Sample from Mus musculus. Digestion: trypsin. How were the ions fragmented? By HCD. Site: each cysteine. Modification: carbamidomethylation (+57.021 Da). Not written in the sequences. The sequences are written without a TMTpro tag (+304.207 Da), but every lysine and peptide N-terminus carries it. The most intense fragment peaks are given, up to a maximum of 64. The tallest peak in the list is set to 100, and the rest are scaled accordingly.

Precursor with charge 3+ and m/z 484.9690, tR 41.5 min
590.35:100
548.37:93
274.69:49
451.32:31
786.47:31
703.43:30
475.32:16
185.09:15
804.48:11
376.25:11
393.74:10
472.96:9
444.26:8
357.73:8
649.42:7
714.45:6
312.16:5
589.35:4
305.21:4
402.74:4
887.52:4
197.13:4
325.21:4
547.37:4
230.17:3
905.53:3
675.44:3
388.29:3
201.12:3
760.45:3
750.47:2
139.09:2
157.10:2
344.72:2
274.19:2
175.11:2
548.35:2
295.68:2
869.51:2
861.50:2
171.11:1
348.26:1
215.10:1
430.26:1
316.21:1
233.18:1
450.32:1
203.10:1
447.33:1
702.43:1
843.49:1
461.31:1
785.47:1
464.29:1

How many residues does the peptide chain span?
8 amino acid residues.

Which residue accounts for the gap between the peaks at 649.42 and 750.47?
The residue matching the gap of 101.05 is threonine (T), residue mass 101.05.

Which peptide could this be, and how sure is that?
AVDITTPK, 99%

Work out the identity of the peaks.
590.35 is b3 | 548.37 is y2 | 274.69 is y2(2+) | 451.32 is y1 | 786.47 is b5-H2O | 703.43 is b4 | 475.32 is b2 | 185.09 is int(TT-H2O) | 804.48 is b5 | 376.25 is b1 | 649.42 is y3 | 305.21 is intact tag | 887.52 is b6-H2O | 325.21 is y3(2+) | 905.53 is b6 | 675.44 is a4 | 750.47 is y4 | 175.11 is int(TT-CO) | 348.26 is a1 | 215.10 is int(VD) | 316.21 is y3-H2O(2+) | 203.10 is int(TT) | 447.33 is a2

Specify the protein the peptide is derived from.
PC4 and SFRS1-interacting protein (Psip1, Q99JF8), residues 136 to 143.